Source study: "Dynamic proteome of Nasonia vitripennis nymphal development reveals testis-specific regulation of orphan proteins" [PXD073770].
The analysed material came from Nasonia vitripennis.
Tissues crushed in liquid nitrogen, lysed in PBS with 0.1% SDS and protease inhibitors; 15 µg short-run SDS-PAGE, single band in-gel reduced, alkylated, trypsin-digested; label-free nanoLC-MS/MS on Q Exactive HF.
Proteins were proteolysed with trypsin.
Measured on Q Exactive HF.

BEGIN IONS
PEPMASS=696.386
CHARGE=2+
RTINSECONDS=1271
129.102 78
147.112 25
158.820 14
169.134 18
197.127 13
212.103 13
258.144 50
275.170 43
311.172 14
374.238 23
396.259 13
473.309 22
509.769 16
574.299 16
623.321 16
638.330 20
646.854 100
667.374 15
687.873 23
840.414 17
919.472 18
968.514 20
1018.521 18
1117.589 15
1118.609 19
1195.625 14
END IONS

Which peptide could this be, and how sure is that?
VPNLKDHDVVQK (near certain)

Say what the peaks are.
- y1, 147.112
- y2, 275.170
- y3, 374.238
- y4, 473.309
- y7, 840.414
- y8, 968.514
- y10, 1195.625
- y11^2+, 646.854
- b2, 197.127
- b3, 311.172
- b6, 667.374
- b8, 919.472
- b9, 1018.521
- b9^2+, 509.769
- b10, 1117.589
- b11^2+, 623.321
- y1-H2O, 129.102
- y2-NH3, 258.144
- y11-NH3^2+, 638.330
- a2, 169.134
- precursor-NH3^2+, 687.873
- internal-PN, 212.103

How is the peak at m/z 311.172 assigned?
The ion b3 accounts for m/z 311.172: the first 3 residues (VPN), charge 1+.

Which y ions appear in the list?
y1, y2, y3, y4, y7, y8, y10 and y11.